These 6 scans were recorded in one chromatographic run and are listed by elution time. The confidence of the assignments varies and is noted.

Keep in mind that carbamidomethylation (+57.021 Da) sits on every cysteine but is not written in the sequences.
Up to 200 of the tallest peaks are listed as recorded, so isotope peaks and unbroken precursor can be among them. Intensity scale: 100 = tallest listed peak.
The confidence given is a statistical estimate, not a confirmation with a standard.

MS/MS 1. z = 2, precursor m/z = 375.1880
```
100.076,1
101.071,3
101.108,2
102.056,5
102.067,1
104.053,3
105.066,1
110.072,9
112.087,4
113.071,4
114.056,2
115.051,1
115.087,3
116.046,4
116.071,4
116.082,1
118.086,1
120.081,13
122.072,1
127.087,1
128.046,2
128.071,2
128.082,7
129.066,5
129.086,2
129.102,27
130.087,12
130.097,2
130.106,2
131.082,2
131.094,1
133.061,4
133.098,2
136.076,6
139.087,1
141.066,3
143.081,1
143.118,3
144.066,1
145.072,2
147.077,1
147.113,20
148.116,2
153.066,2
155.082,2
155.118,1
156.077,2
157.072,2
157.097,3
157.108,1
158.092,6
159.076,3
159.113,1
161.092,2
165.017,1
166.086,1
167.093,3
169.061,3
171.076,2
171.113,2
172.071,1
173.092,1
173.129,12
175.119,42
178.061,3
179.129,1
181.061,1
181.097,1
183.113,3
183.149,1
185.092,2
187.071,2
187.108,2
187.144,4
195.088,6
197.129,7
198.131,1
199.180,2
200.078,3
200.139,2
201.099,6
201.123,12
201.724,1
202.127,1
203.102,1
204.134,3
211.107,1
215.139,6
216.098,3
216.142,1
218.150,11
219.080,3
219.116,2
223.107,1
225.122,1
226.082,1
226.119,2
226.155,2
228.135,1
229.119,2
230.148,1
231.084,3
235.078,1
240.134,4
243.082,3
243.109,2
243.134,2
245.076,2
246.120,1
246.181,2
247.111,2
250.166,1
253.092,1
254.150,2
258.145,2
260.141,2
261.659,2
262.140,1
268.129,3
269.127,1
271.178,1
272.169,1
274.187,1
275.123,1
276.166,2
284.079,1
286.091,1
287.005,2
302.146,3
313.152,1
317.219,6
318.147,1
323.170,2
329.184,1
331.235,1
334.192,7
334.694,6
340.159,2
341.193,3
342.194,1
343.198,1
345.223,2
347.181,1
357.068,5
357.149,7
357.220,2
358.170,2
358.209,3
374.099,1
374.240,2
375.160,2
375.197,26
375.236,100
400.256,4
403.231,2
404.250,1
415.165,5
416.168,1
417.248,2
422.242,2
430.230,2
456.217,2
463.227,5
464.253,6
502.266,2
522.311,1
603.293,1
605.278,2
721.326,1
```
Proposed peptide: no peptide assigned

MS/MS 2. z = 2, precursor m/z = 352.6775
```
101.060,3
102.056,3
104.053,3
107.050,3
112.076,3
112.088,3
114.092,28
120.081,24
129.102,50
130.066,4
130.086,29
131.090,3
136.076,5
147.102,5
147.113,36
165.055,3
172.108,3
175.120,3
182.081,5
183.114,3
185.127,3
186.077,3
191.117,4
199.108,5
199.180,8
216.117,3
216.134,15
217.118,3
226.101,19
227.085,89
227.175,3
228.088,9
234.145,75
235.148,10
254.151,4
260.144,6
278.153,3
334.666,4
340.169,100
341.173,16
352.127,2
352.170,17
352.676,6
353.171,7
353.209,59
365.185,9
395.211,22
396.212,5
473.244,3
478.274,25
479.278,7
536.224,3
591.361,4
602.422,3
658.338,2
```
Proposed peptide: no peptide assigned

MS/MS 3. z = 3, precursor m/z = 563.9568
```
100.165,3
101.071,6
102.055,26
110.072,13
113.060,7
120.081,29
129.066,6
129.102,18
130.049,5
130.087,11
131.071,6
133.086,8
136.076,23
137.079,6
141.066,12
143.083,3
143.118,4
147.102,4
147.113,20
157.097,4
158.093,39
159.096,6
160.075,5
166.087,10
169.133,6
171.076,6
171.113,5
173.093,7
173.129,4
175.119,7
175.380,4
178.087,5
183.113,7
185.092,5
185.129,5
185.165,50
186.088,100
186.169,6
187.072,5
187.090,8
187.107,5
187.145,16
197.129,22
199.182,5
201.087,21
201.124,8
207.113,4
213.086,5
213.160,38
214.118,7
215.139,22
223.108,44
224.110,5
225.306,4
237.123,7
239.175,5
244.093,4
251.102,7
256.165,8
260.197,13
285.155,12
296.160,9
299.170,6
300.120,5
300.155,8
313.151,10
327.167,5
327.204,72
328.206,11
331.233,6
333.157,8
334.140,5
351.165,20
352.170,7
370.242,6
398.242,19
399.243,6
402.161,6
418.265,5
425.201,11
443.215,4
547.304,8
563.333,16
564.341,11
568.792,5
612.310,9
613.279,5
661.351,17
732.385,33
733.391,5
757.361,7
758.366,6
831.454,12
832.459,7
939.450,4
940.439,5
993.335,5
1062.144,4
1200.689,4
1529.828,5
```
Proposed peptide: unassigned

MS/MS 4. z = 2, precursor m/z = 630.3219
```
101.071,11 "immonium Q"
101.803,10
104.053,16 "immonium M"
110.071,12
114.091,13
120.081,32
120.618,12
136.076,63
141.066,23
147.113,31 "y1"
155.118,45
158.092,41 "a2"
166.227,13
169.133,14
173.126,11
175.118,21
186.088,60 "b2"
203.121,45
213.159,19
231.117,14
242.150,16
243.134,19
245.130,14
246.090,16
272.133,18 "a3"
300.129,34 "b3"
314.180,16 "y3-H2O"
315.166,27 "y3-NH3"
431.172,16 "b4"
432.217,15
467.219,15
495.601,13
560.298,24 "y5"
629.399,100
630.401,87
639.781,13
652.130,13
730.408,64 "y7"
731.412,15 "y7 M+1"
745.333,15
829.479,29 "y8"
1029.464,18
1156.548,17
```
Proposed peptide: NANMVAVLDQGK
Assignment confidence: 0.80

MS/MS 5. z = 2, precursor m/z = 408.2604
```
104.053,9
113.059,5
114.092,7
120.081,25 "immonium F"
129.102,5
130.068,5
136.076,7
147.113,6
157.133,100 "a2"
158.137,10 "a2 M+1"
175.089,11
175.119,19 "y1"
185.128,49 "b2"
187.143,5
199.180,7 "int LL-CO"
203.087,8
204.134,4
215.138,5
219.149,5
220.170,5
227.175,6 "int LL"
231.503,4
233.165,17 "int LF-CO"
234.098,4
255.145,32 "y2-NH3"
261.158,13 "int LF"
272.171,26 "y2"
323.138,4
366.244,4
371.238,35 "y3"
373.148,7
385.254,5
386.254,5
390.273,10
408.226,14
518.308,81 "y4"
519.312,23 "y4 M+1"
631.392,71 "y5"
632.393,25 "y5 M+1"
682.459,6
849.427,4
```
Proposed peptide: ALLFVPR
Assignment confidence: 0.85
Error: -0.3 ppm

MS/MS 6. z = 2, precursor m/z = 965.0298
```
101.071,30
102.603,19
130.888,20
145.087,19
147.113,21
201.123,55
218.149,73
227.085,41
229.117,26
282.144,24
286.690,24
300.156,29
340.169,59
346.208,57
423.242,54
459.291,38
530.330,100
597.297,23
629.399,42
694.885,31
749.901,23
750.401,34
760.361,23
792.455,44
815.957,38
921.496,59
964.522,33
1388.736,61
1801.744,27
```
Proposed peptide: not identified

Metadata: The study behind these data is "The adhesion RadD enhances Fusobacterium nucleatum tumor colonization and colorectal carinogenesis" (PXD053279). organism=Homo sapiens. The study asks which human colorectal cancer cell surface receptor binds the Fusobacterium nucleatum adhesin RadD. Biotinylated membrane proteins from wild type or radD-deleted F. nucleatum were immobilised on streptavidin resin as bait and incubated with HCT116 cell membrane proteins. The bound proteins were then identified by mass spectrometry. Sample conditions: strain: HCT116 (prey membrane proteins); material: streptavidin pull-down eluate; genotype: wild type F. nucleatum bait; treatment: bait: biotinylated F. nucleatum membrane proteins. Proteolysis was carried out with trypsin. Note that the data were acquired on Q Exactive HF with HCD fragmentation.